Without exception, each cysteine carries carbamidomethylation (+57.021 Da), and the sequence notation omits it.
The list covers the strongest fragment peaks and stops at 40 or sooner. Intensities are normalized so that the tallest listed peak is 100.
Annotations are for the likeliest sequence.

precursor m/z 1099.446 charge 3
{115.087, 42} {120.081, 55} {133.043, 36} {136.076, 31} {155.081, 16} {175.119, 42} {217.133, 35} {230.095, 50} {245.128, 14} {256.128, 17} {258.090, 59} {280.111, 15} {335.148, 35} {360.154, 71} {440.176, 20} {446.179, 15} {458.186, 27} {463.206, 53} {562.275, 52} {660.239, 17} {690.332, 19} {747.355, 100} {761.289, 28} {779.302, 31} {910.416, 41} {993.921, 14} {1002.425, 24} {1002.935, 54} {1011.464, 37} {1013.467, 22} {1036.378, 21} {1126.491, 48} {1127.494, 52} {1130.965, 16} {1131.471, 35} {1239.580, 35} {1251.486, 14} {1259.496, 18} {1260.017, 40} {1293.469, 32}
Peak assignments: 175.119 -> y1 +R, 335.148 -> y2 +C, 463.206 -> y3 +Q, 562.275 -> y4 +V, 690.332 -> y5 +Q, 747.355 -> y6 +G, 910.416 -> y7 +Y, 1011.464 -> y8 +T, 1126.491 -> y9 +D, 1239.580 -> y10 +L, 1002.425 -> y17++, 1130.965 -> y19++ +PC, 256.128 -> b3 +GTP, 779.302 -> b7, 1036.378 -> b9 +PC, 1293.469 -> b11 +PC, 446.179 -> y3-NH3, 993.921 -> y17-NH3++, 660.239 -> b6-H2O, 761.289 -> b7-H2O, 155.081 -> int(PG), 217.133 -> int(PF-CO), 230.095 -> int(PC-CO), 245.128 -> int(PF), 258.090 -> int(PC), 360.154 -> int(PFD), 458.186 -> int(PGTSD), 120.081 -> imm. F, 133.043 -> imm. C(cam), 136.076 -> imm. Y, 1002.935 -> y17++ 13C, 1127.494 -> y9 13C, 1131.471 -> y19++ 13C
Hits:
* GTPFDCTPCPCPGTSDCFLDTYGQVQCR: 99%
Modifications: only the fixed ones; Theoretical neutral mass: 3295.3137 Da; Cleavages seen: 14 of 27; Order taken from the database: G1-P3, F4-T7, P8-C9, P10-C11, P12-F18

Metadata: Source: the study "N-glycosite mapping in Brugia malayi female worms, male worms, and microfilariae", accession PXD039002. Derived from Brugia malayi. Recorded for this sample: material: whole worms; time: adult male; treatment: PNGase F deglycosylation in 18O water; extract: total tryptic peptides (no enrichment). Digestion: trypsin. Instrument: Q Exactive.